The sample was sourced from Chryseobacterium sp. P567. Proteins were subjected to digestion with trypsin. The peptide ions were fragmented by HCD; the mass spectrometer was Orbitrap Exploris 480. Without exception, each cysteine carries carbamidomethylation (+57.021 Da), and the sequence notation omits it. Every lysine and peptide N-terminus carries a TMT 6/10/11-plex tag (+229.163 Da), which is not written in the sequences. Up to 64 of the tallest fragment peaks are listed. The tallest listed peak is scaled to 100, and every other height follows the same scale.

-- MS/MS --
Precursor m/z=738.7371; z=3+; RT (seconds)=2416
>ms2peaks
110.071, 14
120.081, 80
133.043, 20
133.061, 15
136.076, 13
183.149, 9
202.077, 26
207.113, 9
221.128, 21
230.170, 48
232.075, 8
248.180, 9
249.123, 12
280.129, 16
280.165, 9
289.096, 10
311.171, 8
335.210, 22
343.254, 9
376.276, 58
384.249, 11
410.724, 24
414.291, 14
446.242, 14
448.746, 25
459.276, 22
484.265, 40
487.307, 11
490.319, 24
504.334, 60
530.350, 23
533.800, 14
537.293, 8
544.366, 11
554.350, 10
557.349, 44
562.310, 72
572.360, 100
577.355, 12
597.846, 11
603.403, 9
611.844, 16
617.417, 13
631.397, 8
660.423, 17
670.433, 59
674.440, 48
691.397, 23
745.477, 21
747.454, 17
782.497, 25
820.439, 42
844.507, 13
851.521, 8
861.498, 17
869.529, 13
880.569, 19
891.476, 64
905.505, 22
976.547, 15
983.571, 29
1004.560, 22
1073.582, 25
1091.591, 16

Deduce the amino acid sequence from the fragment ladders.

Precursor at m/z 738.7371 and 3+, hence neutral mass 2213.189 Da.

For the y series, read from the C-terminus and start from water plus a proton (19.018):
y1 376.276: +357.258 = K(+229.16)
y2 504.334: +128.058 = Q
y3 617.417: +113.083 = L/I
y4 674.440: +57.023 = G
y5 745.477: +71.037 = A
y6 905.505: +160.028 = C(+57.02)
y7 976.547: +71.042 = A
Whole peptide (MH+) minus the last y ion: 1237.65 = residues not identified by this step

b-ion ladder, read starting at the N-terminus, from a single proton (1.007):
b1 343.254: +342.247 = L/I with the terminal +229.16
b2 414.291: +71.037 = A
b3 577.355: +163.064 = Y
b4 691.397: +114.042 = N
b5 820.439: +129.042 = E
b6 891.476: +71.037 = A
b7 1004.560: +113.084 = L/I
b8 1091.591: +87.031 = S

Across the two ladders, b 1091.591 to the complement of y 976.547: 147.07 = F

The peptide assignment is LAYNEAISFACAGIQK, for which the calculated mass is 2213.192 Da. The steps do not tell L from I, so the letters chosen there are not shown by the ladders.

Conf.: confident, 99%
Annotated peaks: 120.081 is Imm-F, 133.043 is Imm-C(cam), 136.076 is Imm-Y, 230.170 is intact tag, 232.075 is int AC, 289.096 is int CAG, 343.254 is b1, 376.276 is y1, 414.291 is b2, 487.307 is y2-NH3, 504.334 is y2, 562.310 is y8²⁺, 577.355 is b3, 617.417 is y3, 674.440 is y4, 691.397 is b4, 745.477 is y5, 820.439 is b5, 891.476 is b6, 905.505 is y6, 976.547 is y7, 1004.560 is b7, 1073.582 is b8-H2O, 1091.591 is b8
Looks chimeric with: LVDIPISNCLNSGLNK/3 at m/z 739.09, with 490.319 is y2, 557.349 is b3, 603.403 is y3, 660.423 is y4, 670.433 is b4, 747.454 is y5, 861.498 is y6, 880.569 is b6